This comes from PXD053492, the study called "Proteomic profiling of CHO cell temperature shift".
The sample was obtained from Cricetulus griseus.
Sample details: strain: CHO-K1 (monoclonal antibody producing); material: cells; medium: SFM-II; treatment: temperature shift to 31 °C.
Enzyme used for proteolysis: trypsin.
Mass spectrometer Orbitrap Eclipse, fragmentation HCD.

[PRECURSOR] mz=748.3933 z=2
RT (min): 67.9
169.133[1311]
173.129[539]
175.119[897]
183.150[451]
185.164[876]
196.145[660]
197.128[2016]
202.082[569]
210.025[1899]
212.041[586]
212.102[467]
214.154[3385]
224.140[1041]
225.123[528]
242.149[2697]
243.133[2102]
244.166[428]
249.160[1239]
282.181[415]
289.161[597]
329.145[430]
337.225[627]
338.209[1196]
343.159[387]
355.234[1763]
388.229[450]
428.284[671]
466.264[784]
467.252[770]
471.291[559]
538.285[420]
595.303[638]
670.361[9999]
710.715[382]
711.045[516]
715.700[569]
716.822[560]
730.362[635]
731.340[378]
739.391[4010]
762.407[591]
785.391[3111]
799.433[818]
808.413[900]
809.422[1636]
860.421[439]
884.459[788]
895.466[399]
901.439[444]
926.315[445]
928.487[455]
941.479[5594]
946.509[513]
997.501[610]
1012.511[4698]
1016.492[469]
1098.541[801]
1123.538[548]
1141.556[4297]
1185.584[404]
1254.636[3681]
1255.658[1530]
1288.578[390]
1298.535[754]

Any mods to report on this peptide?
Nope.

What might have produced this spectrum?
QLLEAGVDPNAVNR [0.99]

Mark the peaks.
y6	670.361
y9	941.479
y10	1012.511
y11	1141.556
p-H2O++	739.391
y12	1254.636
a2	214.154
y7	785.391
b2	242.149
int(LE)	243.133
b3	355.234
b3-NH3	338.209
b2-H2O	224.140
b8-H2O	808.413
y1	175.119
y8	884.459
b4-H2O	466.264
b4-NH3	467.252
b6-NH3	595.303
b3-H2O	337.225
y2	289.161
y11-H2O	1123.538
b2-NH3	225.123
int(PN)	212.102
y3	388.229
b5-NH3	538.285
int(AGVD)	343.159

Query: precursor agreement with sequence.
The deviation from the calculated m/z of 748.3968 is -4.7 ppm.

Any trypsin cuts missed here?
No site was missed.

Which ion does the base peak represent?
The peak at m/z 670.361 belongs to y6, i.e. the last 6 residues (PNAVNR), charge 1+.